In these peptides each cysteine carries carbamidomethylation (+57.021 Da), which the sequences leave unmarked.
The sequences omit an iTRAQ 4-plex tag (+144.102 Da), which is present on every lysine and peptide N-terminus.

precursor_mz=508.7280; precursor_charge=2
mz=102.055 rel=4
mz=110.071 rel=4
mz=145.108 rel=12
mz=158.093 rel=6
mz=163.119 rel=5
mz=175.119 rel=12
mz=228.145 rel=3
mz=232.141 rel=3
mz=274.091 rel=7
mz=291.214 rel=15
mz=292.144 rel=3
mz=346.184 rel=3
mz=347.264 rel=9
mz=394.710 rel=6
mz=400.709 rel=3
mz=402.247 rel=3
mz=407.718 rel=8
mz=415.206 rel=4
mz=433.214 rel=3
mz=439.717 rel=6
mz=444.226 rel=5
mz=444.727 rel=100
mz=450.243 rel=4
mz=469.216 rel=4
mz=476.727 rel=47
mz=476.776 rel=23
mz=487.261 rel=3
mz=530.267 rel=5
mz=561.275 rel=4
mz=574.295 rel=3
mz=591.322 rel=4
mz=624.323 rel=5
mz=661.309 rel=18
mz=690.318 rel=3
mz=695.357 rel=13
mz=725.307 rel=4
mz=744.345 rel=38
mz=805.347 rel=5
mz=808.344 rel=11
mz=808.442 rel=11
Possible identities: {"M[Oxidation]MM[Oxidation]QSGR": "toss-up", "M[Oxidation]M[Oxidation]MQSGR": "long shot"}
Too few site-determining ions to place the modification firmly.
Observed mass: 1015.441 Da
Marked peaks (first sequence): 476.727 p-CH4SO++ | 661.309 y6-CH4SO | 175.119 y1 | 145.108 whole tag | 158.093 y1-NH3 | 530.267 y5-CH4SO | 725.307 y6 | 232.141 y2 | 292.144 b1

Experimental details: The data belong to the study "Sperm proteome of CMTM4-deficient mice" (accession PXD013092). The sample was taken from Mus musculus. The sample: material: sperm; itraq mix: Cmtm4 knockout and wild type. The peptides come from proteins digested with trypsin. Data acquired on Q Exactive.